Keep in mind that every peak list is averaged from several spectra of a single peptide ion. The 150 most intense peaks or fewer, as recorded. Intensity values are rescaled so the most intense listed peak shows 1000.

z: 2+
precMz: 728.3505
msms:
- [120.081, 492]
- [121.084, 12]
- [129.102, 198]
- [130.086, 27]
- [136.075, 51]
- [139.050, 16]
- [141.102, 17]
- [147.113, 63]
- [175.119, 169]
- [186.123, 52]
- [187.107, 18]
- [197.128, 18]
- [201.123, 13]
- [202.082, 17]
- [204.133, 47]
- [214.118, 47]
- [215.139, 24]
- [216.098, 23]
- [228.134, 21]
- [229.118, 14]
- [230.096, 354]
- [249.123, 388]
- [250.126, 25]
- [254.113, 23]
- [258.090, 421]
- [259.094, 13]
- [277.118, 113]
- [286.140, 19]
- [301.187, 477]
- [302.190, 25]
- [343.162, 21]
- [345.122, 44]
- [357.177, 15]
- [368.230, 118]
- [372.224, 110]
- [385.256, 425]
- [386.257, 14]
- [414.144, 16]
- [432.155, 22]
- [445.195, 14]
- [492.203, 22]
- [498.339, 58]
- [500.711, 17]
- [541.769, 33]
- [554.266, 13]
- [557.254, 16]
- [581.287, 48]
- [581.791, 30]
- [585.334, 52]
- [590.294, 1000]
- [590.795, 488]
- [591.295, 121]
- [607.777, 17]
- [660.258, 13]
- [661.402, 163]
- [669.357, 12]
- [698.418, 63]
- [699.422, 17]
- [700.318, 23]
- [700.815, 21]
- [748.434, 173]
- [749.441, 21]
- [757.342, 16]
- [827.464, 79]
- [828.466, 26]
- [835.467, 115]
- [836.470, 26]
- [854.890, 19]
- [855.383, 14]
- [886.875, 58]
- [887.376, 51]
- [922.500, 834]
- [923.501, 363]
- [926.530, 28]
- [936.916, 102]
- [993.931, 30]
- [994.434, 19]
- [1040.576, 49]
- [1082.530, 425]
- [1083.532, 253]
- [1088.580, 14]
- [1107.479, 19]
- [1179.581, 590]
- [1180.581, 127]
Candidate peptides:
* FEPC[Carbamidomethyl]SSSYLPLR | 0.99
Mods: carbamidomethylation on C4 | Calculated monoisotopic mass: 1454.6864 Da | Matched intensity: 78% | Cleavages seen: 9 of 11 | From protein: Keratinocyte proline-rich protein (KPRP, Q5T749) | Location: 275-286 | Taxon: Homo sapiens | Order taken from the database: F1-E2, P10-L11
Fragment annotation: 120.081 -> Imm-F, 121.084 -> Imm-F iso1, 136.075 -> Imm-Y, 175.119 -> y(1)+, 230.096 -> int PC[Carbamidomethyl]-CO, 249.123 -> a(2)+, 250.126 -> a(2)+ iso1, 258.090 -> int PC[Carbamidomethyl], 259.094 -> int PC[Carbamidomethyl] iso1, 277.118 -> b(2)+, 345.122 -> int PC[Carbamidomethyl]S, 368.230 -> y(3)-NH3+, 385.256 -> y(3)+, 386.257 -> y(3)+ iso1, 432.155 -> int PC[Carbamidomethyl]SS, 498.339 -> y(4)+, 541.769 -> y(9)++, 581.287 -> y(10)-H2O++, 581.791 -> y(10)-H2O++ iso1, 590.294 -> y(10)++, 590.795 -> y(10)++ iso1, 591.295 -> y(10)++ iso2, 661.402 -> y(5)+, 748.434 -> y(6)+, 749.441 -> y(6)+ iso1, 835.467 -> y(7)+, 836.470 -> y(7)+ iso1, 922.500 -> y(8)+, 923.501 -> y(8)+ iso1, 1082.530 -> y(9)+, 1083.532 -> y(9)+ iso1, 1179.581 -> y(10)+, 1180.581 -> y(10)+ iso1

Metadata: This sample is of Homo sapiens origin. Fragmentation mode: HCD.